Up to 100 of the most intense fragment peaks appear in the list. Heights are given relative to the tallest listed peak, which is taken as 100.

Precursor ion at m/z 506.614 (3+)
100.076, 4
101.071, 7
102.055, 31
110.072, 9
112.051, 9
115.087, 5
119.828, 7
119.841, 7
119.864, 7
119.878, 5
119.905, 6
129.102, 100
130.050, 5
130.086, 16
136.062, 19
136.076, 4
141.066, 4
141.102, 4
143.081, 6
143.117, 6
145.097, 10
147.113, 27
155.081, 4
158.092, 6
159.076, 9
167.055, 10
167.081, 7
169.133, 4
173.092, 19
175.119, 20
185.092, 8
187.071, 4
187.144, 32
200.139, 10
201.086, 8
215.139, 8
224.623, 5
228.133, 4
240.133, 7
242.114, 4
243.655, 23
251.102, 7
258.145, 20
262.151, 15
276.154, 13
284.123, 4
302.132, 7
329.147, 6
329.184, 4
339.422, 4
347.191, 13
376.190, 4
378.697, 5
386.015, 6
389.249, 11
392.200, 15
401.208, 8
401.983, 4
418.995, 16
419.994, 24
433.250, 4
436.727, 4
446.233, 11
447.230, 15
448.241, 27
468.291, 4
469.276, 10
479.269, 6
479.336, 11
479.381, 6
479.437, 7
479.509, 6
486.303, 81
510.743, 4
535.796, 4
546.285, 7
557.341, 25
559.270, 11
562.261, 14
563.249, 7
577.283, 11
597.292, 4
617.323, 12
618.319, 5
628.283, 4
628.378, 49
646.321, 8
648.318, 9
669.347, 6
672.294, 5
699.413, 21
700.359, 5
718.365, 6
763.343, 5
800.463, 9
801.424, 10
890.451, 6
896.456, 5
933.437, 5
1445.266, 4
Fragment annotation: y1 +R at 175.119, y3 +TL at 389.249, y4 +P at 486.303, y4^2+ at 243.655, y5 +A at 557.341, y6 +A at 628.378, y7 +A at 699.413, y8 +T at 800.463, b2 +AK at 200.139, b6 at 546.285, b7 +A at 617.323, b8 +T at 718.365, b10 +TA at 890.451, y1-NH3 at 158.092, y4-H2O at 468.291, y4-NH3 at 469.276, b8-H2O at 700.359, b9-H2O^2+ at 401.208, b10-H2O^2+ at 436.727, internal AAP at 240.133
Putative peptide: AKATSSATTAAAPTLR
Conf.: confident, 99%
Share of listed intensity explained: 29%
Bonds covered: 10 of 15
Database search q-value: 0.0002
Protein's organism: Homo sapiens

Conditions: The specimen is from Homo sapiens. Experimental condition: extract: RIME chromatin immunoprecipitation. The digesting enzyme was trypsin. The mass spectrometer used was Q Exactive, with HCD as the fragmentation method.